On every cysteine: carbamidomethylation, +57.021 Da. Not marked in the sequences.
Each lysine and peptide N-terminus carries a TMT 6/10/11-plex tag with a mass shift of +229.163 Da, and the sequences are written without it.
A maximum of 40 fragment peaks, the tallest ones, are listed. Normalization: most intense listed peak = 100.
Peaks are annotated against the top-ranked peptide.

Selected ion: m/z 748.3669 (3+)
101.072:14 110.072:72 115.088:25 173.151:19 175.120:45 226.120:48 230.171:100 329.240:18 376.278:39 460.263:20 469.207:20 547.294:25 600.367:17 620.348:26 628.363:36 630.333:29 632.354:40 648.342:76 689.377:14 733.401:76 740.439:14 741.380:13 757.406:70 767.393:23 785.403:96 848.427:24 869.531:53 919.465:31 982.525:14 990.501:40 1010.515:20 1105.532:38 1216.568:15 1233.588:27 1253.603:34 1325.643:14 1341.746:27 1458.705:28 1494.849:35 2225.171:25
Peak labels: 175.120 [y1], 632.354 [y6], 733.401 [y7], 848.427 [y8], 919.465 [y9], 990.501 [y10], 1105.532 [y11], 1233.588 [y12], 1458.705 [y14], 460.263 [b2], 547.294 [b3], 648.342 [b4], 785.403 [b5], 1010.515 [b7], 1253.603 [b9], 1216.568 [y12-NH3], 630.333 [b4-H2O], 767.393 [b5-H2O], 620.348 [a4], 757.406 [a5], 982.525 [a7], 226.120 [internal-PQ], 469.207 [internal-PQQD], 101.072 [immonium Q], 110.072 [immonium H], 230.171 [cleaved tag]
Suggested sequence: TESTHPQQDAADTPAAAFR, 99%
Modifications: only the fixed ones
Theoretical neutral mass: 2242.0817 Da
Precursor mass error: -1.3 ppm
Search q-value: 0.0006
Protein: GTPase Era (era, Q0K8N4)
Measured neutral mass: 2242.079 Da
Stretches of unproven order: T1-E2, P6-Q7, P14-F18

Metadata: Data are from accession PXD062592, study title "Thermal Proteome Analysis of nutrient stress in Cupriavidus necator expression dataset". The sample originates from Cupriavidus necator H16. Recorded for this sample: strain: H16; material: cells. Proteolysis was carried out with trypsin. The instrument used was Q Exactive. Where isotope peaks gave a fragment's charge, it was converted to its singly charged m/z.